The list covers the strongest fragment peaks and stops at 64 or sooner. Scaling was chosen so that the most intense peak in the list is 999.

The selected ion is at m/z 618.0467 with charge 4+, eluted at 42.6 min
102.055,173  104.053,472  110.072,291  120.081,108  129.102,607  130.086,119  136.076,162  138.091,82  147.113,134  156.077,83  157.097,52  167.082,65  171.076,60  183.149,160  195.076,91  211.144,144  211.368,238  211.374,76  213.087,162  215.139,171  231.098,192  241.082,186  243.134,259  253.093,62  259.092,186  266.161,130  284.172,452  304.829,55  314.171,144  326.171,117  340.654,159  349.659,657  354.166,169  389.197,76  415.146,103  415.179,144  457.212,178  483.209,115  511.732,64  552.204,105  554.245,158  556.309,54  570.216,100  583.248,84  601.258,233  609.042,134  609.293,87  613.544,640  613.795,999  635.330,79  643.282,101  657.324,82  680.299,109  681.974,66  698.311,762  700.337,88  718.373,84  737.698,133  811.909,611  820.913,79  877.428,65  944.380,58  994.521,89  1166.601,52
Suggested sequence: EEIEALKDQKPLMDMPSDDHK (prob. 90%)
Mods: none | Error: +0.6 ppm | Share of listed intensity explained: 80% | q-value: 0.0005 | From protein: Two-component system WalR/WalK regulatory protein YycI (yycI, Q45612) | Position in protein: 77-97 | Taxon: Bacillus subtilis | Precursor neutral mass: 2468.158 Da
Annotation: 102.06 [a1], 104.05 [M immonium], 110.07 [H immonium], 129.10 [y1-H2O], 130.09 [y1-NH3], 147.11 [y1], 183.15 [internal PL-CO], 211.14 [internal PL], 215.14 [internal EI-CO], 231.10 [a2], 241.08 [b2-H2O], 243.13 [internal EI], 253.09 [internal DH], 259.09 [b2], 266.16 [y2-H2O], 284.17 [y2], 314.17 [internal IEA], 340.65 [y6-H2O^2+], 349.66 [y6^2+], 354.17 [b3-H2O], 415.15 [internal PSDD], 415.18 [y7^2+], 457.21 [internal PLMD], 483.21 [b4-H2O], 552.20 [internal PSDDH], 554.25 [b5-H2O], 583.25 [y5-H2O], 601.26 [y5], 613.54 [parent-H2O^4+], 613.80 [parent-NH3^4+], 643.28 [y11^2+], 680.30 [y6-H2O], 698.31 [y6], 737.70 [y19^3+], 811.91 [b14-H2O^2+], 820.91 [b14^2+], 877.43 [b15-H2O^2+], 944.38 [y8], 1166.60 [b10-H2O]

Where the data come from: Source organism: Bacillus subtilis subsp. subtilis str. 168. Whole-cell crosslinking mass spectrometry maps protein-protein interactions in Bacillus subtilis. Cells were crosslinked in suspension with the cleavable crosslinker DSSO, lysed, and this dataset covers the cell debris (insoluble) proteome, digested, enriched and fractionated by strong cation exchange and peptide size exclusion chromatography. Interactions were used to validate AlphaFold-Multimer structural models. Conditions of this sample: strain: 168; material: cell debris (insoluble fraction); treatment: in-cell crosslinking with DSSO; fraction: SCX 14. Cleavage enzyme: trypsin. Instrument of acquisition: Q Exactive HF.